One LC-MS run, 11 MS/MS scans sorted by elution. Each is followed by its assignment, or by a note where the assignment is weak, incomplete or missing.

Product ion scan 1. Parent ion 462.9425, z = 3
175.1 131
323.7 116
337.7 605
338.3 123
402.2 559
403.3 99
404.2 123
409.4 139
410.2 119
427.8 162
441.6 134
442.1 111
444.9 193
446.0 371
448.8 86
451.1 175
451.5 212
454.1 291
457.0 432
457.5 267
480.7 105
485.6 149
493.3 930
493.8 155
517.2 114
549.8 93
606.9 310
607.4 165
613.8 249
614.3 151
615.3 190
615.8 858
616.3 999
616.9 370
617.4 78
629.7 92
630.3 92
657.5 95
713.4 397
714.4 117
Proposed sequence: [TMTpro]-VNRPVDINR
ID confidence: confident, 99%
Modifications: a TMTpro tag on the N-terminus | Calculated monoisotopic mass: 1385.8064 Da | Bonds covered: 7 of 8 | Organism: Streptomyces formicae | Observed mass: 1385.806 Da
Peak identities:
- y(1), 175.1
- b(3)^2, 337.7
- y(3), 402.2
- y(3) 13C, 403.3
- b(1), 404.2
- parent-H2O^3, 457.0
- b(6)^2, 493.3
- y(4), 517.2
- b(7)^2, 549.8
- b(8)^2, 606.9
- y(5), 616.3
- y(6), 713.4
- y(6) 13C, 714.4

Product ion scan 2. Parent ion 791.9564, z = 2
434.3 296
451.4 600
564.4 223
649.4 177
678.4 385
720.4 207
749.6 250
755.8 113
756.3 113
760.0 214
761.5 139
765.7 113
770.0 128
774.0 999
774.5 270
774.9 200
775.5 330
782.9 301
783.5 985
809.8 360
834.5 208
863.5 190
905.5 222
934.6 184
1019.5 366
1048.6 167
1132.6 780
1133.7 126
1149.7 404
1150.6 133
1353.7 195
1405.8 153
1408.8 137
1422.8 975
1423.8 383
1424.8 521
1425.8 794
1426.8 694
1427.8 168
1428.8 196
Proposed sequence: [TMTpro]-ETNANANIK[TMTpro]
ID confidence: confident, 99%
Modifications: a TMTpro tag on the N-terminus and a TMTpro tag on K9 | Calculated monoisotopic mass: 1581.8972 Da | Bonds covered: 8 of 8 | Organism: Streptomyces formicae | Observed mass: 1581.898 Da
Peak identities:
- b(1), 434.3
- y(1), 451.4
- y(2), 564.4
- b(3), 649.4
- y(3), 678.4
- b(4), 720.4
- y(4), 749.6
- parent-H2O^2, 782.9
- b(5), 834.5
- y(5), 863.5
- b(6), 905.5
- y(6), 934.6
- b(7), 1019.5
- y(7), 1048.6
- b(8), 1132.6
- b(8) 13C, 1133.7
- y(8), 1149.7
- y(8) 13C, 1150.6

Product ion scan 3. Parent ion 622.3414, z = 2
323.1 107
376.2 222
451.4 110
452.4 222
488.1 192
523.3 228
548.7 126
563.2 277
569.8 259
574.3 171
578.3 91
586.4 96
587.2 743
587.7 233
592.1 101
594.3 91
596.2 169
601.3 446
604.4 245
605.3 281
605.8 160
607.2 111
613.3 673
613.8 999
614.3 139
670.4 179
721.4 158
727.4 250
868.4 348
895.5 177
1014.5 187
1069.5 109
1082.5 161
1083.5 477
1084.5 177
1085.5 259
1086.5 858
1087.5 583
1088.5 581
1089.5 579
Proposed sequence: [TMTpro]-AFFGPASSR
ID confidence: confident, 99%
Modifications: a TMTpro tag on the N-terminus | Calculated monoisotopic mass: 1242.6682 Da | Bonds covered: 6 of 8 | Organism: Streptomyces formicae | Observed mass: 1242.668 Da
Peak identities:
- b(1), 376.2
- b(2), 523.3
- y(6), 574.3
- parent-H2O^2, 613.8
- b(3), 670.4
- y(7), 721.4
- b(4), 727.4
- y(8), 868.4
- b(6), 895.5
- b(8), 1069.5

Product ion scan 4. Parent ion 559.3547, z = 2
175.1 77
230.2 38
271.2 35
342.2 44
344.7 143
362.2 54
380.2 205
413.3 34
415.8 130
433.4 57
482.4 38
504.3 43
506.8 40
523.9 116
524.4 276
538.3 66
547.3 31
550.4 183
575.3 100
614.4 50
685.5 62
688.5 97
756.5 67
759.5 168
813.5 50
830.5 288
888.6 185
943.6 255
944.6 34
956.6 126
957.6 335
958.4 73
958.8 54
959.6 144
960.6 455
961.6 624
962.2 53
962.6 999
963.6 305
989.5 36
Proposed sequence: [TMTpro]-GAAALAALR
ID confidence: confident, 99%
Modifications: a TMTpro tag on the N-terminus | Calculated monoisotopic mass: 1116.6940 Da | Bonds covered: 8 of 8 | Organism: Streptomyces formicae | Observed mass: 1116.695 Da
Peak identities:
- y(1), 175.1
- y(2)-NH3, 271.2
- y(3)-NH3, 342.2
- b(1), 362.2
- y(4)-NH3, 413.3
- b(2), 433.4
- b(3), 504.3
- a(4), 547.3
- parent-H2O^2, 550.4
- b(4), 575.3
- y(6), 614.4
- y(7), 685.5
- b(5), 688.5
- y(8), 756.5
- b(6), 759.5
- b(7)-NH3, 813.5
- b(7), 830.5
- b(8), 943.6
- b(8) 13C, 944.6

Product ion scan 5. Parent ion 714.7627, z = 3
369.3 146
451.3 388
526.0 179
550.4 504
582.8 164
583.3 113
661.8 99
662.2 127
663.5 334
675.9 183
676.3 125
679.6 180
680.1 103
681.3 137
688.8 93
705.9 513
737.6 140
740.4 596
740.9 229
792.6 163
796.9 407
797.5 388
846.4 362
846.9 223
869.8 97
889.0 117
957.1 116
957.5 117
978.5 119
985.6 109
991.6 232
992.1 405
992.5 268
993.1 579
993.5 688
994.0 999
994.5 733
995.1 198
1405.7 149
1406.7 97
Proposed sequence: [TMTpro]-K[TMTpro]PSENWEIVK[TMTpro]
ID confidence: confident, 99%
Modifications: a TMTpro tag on the N-terminus, a TMTpro tag on K1 and a TMTpro tag on K10 | Calculated monoisotopic mass: 2141.2666 Da | Bonds covered: 7 of 9 | Organism: Streptomyces formicae | Observed mass: 2141.266 Da
Peak identities:
- b(1)^2, 369.3
- y(1), 451.3
- b(4)^2, 526.0
- y(2), 550.4
- b(5)^2, 582.8
- y(3), 663.5
- b(6)^2, 675.9
- b(1), 737.6
- b(7)^2, 740.4
- y(4), 792.6
- b(8)^2, 796.9
- b(9)^2, 846.4
- y(5), 978.5
- y(9), 1405.7
- y(9) 13C, 1406.7

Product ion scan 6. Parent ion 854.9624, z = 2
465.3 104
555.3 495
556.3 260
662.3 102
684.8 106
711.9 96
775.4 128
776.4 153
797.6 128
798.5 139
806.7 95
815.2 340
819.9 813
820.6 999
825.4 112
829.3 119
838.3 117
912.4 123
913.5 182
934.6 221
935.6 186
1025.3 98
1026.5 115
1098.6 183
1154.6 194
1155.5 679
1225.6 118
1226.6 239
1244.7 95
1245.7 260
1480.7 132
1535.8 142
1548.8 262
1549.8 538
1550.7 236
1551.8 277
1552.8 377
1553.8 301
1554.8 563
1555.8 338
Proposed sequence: [TMTpro]-C[Carbamidomethyl]FYHLEAPVLR
ID confidence: confident, 99%
Modifications: a TMTpro tag on the N-terminus and carbamidomethylation on C1 | Calculated monoisotopic mass: 1707.9091 Da | Bonds covered: 6 of 10 | Observed mass: 1707.910 Da
Peak identities:
- b(1), 465.3
- y(5), 555.3
- b(3), 775.4
- y(7), 797.6
- b(4), 912.4
- y(8), 934.6
- b(5), 1025.3
- b(6), 1154.6
- b(7), 1225.6
- y(10)-H2O, 1226.6
- y(10), 1244.7

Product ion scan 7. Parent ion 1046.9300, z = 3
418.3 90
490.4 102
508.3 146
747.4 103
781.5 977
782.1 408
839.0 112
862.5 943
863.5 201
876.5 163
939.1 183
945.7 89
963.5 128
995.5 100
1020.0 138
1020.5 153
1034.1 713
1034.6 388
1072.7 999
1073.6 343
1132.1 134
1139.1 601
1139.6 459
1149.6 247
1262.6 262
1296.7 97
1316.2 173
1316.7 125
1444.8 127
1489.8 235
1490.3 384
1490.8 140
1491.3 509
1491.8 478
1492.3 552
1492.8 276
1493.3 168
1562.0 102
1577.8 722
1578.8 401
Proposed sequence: [TMTpro]-LETVESGEISIDGK[TMTpro]PLPQEGK[TMTpro]
ID confidence: confident, 99%
Modifications: a TMTpro tag on the N-terminus, a TMTpro tag on K14 and a TMTpro tag on K21 | Calculated monoisotopic mass: 3137.7641 Da | Bonds covered: 13 of 20 | Organism: Streptomyces formicae | Observed mass: 3137.768 Da
Peak identities:
- b(1), 418.3
- y(2)-H2O, 490.4
- y(2), 508.3
- b(4), 747.4
- y(9)^2, 781.5
- y(10)^2, 839.0
- y(5), 862.5
- y(5) 13C, 863.5
- b(5), 876.5
- y(12)^2, 939.1
- b(6), 963.5
- y(13)^2, 995.5
- b(7), 1020.5
- b(14)^2, 1034.1
- y(7), 1072.7
- y(7) 13C, 1073.6
- y(16)^2, 1132.1
- b(16)^2, 1139.1
- b(8), 1149.6
- b(9), 1262.6
- y(19)^2, 1296.7
- b(19)^2, 1316.2
- b(11)-H2O, 1444.8
- y(9), 1562.0
- b(12), 1577.8
- b(12) 13C, 1578.8

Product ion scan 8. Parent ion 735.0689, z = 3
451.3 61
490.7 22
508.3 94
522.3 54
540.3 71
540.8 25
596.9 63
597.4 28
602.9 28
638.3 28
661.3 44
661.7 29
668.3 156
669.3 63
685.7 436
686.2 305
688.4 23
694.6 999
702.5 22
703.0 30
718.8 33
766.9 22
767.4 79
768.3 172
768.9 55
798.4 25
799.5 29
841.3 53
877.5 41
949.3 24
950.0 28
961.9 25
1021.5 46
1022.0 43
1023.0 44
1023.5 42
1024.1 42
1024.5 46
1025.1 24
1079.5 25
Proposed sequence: [TMTpro]-VVAYNEVLEDVC[Carbamidomethyl]GK[TMTpro]
ID confidence: fairly confident, 90%
Modifications: a TMTpro tag on the N-terminus, carbamidomethylation on C12 and a TMTpro tag on K14 | Calculated monoisotopic mass: 2202.1852 Da | Bonds covered: 6 of 13 | Organism: Streptomyces formicae | Observed mass: 2202.185 Da
Peak identities:
- y(1), 451.3
- y(2), 508.3
- b(7)^2, 540.3
- b(8)^2, 596.9
- y(3), 668.3
- y(3) 13C, 669.3
- y(4), 767.4
- b(11)^2, 768.3
- b(7), 1079.5

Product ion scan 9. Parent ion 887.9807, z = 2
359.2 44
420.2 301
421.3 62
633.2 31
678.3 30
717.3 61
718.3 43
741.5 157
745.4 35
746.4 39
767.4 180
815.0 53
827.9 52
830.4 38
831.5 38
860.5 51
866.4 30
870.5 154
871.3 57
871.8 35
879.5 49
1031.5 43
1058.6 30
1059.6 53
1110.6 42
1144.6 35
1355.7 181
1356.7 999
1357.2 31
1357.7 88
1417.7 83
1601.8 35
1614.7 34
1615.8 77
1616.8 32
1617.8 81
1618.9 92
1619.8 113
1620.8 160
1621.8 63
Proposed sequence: [TMTpro]-DPAEIAEIASDLAR
ID confidence: fairly confident, 90%
Modifications: a TMTpro tag on the N-terminus | Calculated monoisotopic mass: 1773.9433 Da | Bonds covered: 5 of 13 | Organism: Streptomyces formicae | Observed mass: 1773.947 Da
Peak identities:
- y(3), 359.2
- b(1), 420.2
- b(1) 13C, 421.3
- y(13)^2, 678.3
- b(4), 717.3
- y(7), 745.4
- b(5), 830.4
- y(10), 1058.6
- y(13), 1355.7

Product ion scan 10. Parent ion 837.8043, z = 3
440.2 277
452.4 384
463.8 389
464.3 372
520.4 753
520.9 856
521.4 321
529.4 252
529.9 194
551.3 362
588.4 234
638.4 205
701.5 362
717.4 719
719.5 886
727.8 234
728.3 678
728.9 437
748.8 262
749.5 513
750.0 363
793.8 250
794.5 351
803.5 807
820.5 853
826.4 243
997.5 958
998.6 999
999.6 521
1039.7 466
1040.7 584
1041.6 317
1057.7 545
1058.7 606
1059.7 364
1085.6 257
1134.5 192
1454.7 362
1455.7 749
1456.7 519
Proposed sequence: [TMTpro]-VLALAATLPEGSSPDPESLLAR
ID confidence: tentative, 60%
Not ruled out: none of these (tentative, 40%)
Observed mass: 2510.391 Da
Peak identities:
- b(8)^2, 529.4
- b(3), 588.4
- b(4), 701.5
- y(14)^2, 728.3
- b(13)-H2O^2, 748.8
- y(16)-NH3^2 or y(16)-H2O^2, 826.4
- y(9), 997.5
- b(8)-H2O, 1039.7
- b(8), 1057.7
- y(14), 1454.7

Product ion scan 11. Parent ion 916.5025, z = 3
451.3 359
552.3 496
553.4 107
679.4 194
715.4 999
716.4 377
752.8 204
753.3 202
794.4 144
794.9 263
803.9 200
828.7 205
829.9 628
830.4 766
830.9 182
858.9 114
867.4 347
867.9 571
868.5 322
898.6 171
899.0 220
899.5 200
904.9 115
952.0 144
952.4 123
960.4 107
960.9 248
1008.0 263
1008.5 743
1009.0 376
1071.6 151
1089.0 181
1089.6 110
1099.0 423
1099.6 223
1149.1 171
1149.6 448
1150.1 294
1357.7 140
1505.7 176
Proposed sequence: [TMTpro]-VGTGVDFVDYFTAGVSIYTK[TMTpro]
ID confidence: fairly confident, 90%
Modifications: a TMTpro tag on the N-terminus and a TMTpro tag on K20 | Calculated monoisotopic mass: 2746.4715 Da | Bonds covered: 9 of 19 | Organism: Streptomyces formicae | Observed mass: 2746.486 Da
Peak identities:
- y(1), 451.3
- y(2), 552.3
- y(2) 13C, 553.4
- b(10)^2, 679.4
- y(3), 715.4
- y(3) 13C, 716.4
- b(11)^2, 752.8
- b(12)-H2O^2, 794.4
- b(12)^2, 803.9
- y(4), 828.7
- b(13)-H2O^2, 829.9
- b(14)^2, 867.9
- y(5)-NH3, 898.6
- b(16)^2, 960.9
- b(17)-H2O^2, 1008.0
- y(7), 1071.6
- b(18)-H2O^2, 1089.6
- b(18)^2, 1099.0
- b(19)^2, 1149.1
- b(10), 1357.7

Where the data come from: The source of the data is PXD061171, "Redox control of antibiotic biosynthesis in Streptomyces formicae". This one is from Streptomyces formicae. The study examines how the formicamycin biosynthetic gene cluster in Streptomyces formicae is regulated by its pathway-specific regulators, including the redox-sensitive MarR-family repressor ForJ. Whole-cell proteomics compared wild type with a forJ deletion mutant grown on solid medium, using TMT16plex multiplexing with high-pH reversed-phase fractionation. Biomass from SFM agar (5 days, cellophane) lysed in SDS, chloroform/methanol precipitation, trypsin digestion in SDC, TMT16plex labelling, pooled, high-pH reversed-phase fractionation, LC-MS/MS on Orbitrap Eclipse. The sample: material: whole-cell biomass; medium: SFM agar; time: 5 days growth. Cleavage enzyme: trypsin. MS instrument: Orbitrap Eclipse | fragmentation: CID. Fragment masses are of low resolution, good to about 0.5 m/z.